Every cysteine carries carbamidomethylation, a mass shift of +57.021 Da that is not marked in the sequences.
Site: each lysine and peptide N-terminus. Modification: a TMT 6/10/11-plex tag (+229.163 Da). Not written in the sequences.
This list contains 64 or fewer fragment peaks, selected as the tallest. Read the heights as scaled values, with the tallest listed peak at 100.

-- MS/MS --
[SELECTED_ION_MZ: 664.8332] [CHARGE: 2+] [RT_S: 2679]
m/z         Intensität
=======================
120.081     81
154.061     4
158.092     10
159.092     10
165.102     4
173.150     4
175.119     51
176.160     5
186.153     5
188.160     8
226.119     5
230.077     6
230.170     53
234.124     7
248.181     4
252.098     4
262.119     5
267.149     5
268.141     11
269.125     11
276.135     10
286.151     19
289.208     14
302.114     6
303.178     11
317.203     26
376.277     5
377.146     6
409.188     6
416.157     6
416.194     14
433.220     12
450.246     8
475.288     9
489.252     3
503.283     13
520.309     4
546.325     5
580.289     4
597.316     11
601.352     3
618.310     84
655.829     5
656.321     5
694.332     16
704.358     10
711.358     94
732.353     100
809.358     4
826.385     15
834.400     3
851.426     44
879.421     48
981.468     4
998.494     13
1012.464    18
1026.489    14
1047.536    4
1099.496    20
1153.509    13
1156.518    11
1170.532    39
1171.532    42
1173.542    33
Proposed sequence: SWDNFFQR
Confidence: 99%
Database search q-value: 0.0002
Order taken from the database: none
Peak identities:
* 120.08 = imm(F)
* 158.09 = y1-NH3+
* 159.09 = imm(W)
* 175.12 = y1+
* 230.08 = DN internal
* 230.17 = tag ion
* 234.12 = NF-CO internal
* 262.12 = NF internal
* 276.14 = FQ internal
* 286.15 = y2-NH3+
* 289.21 = a1+
* 302.11 = WD internal
* 303.18 = y2+
* 317.20 = b1+
* 377.15 = DNF internal
* 409.19 = NFF internal
* 416.16 = WDN internal
* 433.22 = y3-NH3+
* 450.25 = y3+
* 475.29 = a2+
* 503.28 = b2+
* 580.29 = y4-NH3+
* 597.32 = y4+
* 618.31 = b3+
* 655.83 = p-H2O++
* 656.32 = p-NH3++
* 694.33 = y5-NH3+
* 704.36 = a4+
* 711.36 = y5+
* 732.35 = b4+
* 809.36 = y6-NH3+
* 826.39 = y6+
* 851.43 = a5+
* 879.42 = b5+
* 998.49 = a6+
* 1012.46 = y7+
* 1026.49 = b6+

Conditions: Organism: Rattus norvegicus. The sample: material: whole brain. Digestion of the proteins employed trypsin. Fragmentation: HCD; instrument: Orbitrap Fusion.